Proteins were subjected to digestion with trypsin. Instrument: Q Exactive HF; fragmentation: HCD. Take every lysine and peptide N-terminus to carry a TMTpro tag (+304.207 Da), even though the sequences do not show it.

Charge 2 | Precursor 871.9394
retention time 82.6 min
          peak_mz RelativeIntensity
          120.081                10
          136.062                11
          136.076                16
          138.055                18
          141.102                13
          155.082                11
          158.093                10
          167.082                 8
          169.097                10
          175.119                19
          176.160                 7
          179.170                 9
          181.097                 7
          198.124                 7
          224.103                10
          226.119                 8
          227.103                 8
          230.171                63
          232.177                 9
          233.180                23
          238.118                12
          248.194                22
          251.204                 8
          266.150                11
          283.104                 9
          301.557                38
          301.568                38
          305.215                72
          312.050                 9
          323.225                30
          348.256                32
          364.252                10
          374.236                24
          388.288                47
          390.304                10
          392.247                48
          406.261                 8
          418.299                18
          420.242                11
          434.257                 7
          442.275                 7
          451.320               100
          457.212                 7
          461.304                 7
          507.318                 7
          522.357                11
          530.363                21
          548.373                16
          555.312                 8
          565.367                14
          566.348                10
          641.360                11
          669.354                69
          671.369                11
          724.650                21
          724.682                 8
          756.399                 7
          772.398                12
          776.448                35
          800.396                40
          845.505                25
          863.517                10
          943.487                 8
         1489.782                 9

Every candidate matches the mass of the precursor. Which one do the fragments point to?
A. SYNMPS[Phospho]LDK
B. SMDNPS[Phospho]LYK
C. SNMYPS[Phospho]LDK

It is A, SYNMPS[Phospho]LDK.

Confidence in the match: 0.99
Ions assigned: 136.076 is imm Y, 305.215 is intact tag, 364.252 is a1, 392.247 is b1, 451.320 is y1, 555.312 is b2, 566.348 is y2, 641.360 is a3, 669.354 is b3, 772.398 is a4, 800.396 is b4, 845.505 is y5-H3PO4, 943.487 is y5